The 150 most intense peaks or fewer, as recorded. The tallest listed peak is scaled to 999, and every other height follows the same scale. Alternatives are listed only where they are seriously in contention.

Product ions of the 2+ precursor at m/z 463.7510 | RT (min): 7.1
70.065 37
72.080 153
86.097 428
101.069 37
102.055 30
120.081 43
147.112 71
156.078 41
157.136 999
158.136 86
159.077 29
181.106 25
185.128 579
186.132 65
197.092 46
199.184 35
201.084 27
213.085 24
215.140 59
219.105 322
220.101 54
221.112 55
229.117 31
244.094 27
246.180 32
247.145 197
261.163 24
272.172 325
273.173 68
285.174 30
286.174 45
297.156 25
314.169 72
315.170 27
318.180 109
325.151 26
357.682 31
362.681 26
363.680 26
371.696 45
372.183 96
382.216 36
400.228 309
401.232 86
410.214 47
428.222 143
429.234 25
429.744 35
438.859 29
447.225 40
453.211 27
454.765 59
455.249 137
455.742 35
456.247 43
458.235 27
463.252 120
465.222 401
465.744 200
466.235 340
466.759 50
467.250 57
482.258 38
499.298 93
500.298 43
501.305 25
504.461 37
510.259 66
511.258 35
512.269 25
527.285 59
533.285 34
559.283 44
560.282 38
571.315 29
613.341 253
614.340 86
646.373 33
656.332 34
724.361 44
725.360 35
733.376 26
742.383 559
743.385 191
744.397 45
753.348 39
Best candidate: ALENVQPR
Posterior probability: 90%
Formula: C39H67N13O13 | Theoretical neutral mass: 925.4981 Da | Precursor error: -11.5 ppm | Explained intensity: 55% | Cleavages seen: 5 of 7 | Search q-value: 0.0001 | Organism: Methylotuvimicrobium alcaliphilum | Measured neutral mass: 925.487 Da | Order taken from the database: A1-L2, P7-R8
Annotation: [(70.065, "immonium P"), (72.080, "immonium V"), (86.097, "immonium L/I"), (102.055, "immonium E"), (157.136, "a2"), (185.128, "b2"), (186.132, "b2 iso1"), (244.094, "int(EN)"), (272.172, "y2"), (273.173, "y2 iso1"), (286.174, "a3"), (314.169, "b3"), (315.170, "b3 iso1"), (371.696, "y6^2"), (400.228, "y3"), (401.232, "y3 iso1"), (456.247, "int(LENV)"), (499.298, "y4"), (500.298, "y4 iso1"), (501.305, "y4 iso2"), (510.259, "b5-17"), (511.258, "b5-17 iso1"), (527.285, "b5"), (613.341, "y5"), (614.340, "y5 iso1"), (742.383, "y6"), (743.385, "y6 iso1")]

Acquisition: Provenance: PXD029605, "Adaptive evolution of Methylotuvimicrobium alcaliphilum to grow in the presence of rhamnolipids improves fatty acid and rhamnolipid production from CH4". The sample was sourced from Methylotuvimicrobium alcaliphilum 20Z. Conditions of this sample: material: cells; medium: Pi medium with methane. Protein cleavage by trypsin. Instrument | 6550 iFunnel Q-TOF LC/MS.